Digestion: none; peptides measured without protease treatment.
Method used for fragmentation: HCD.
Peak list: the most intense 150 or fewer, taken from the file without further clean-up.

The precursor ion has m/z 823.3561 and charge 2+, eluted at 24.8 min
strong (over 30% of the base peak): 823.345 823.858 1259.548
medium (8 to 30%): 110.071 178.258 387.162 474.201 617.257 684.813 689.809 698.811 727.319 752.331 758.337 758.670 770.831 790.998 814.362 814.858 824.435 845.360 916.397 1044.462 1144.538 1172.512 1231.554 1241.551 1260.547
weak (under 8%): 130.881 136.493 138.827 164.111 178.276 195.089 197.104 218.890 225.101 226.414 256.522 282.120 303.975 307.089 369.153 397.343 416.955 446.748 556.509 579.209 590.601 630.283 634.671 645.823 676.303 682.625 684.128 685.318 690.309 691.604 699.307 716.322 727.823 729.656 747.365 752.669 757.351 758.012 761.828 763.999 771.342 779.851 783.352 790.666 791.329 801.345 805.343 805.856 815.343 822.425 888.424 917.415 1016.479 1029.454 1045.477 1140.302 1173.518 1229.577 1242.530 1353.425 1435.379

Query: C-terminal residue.
Serine (S)

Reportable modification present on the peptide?
Yes: acetylation on the N-terminus.

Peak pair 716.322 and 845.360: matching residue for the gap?
Here the gap is 129.038, a match for glutamate (E) with its residue mass of 129.043.

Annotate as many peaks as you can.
[(110.07, "imm H"), (195.09, "internal HG"), (282.12, "internal SHG"), (369.15, "y4-H2O"), (387.16, "y4"), (474.20, "y5"), (617.26, "b5"), (630.28, "b11 2+"), (689.81, "b12-H2O 2+"), (690.31, "b12-H2O 2+ isotope"), (698.81, "b12 2+"), (699.31, "b12 2+ isotope"), (716.32, "b6"), (727.32, "b13 2+"), (727.82, "b13 2+ isotope"), (761.83, "b14-H2O 2+"), (770.83, "b14 2+"), (783.35, "y8-H2O"), (801.35, "y8"), (814.36, "prec-H2O 2+"), (814.86, "prec-NH3 2+"), (845.36, "b7"), (916.40, "b8"), (1029.45, "y10"), (1044.46, "b9"), (1172.51, "b10"), (1173.52, "b10 isotope"), (1231.55, "a11"), (1241.55, "b11-H2O"), (1242.53, "b11-NH3"), (1259.55, "b11"), (1260.55, "b11 isotope")]

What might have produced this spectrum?
* (ac)-SRESDVEAQQSHGSS	0.99

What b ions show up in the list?
b5, b6, b7, b8, b9, b10, b11, b12, b13 and b14.

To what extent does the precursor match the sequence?
The calculated m/z comes out at 823.3561, for an error of 0.0 ppm.

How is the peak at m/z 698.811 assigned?
The ion observed at m/z 698.811 is b12 2+. It represents the first 12 residues (SRESDVEAQQSH), charge 2+.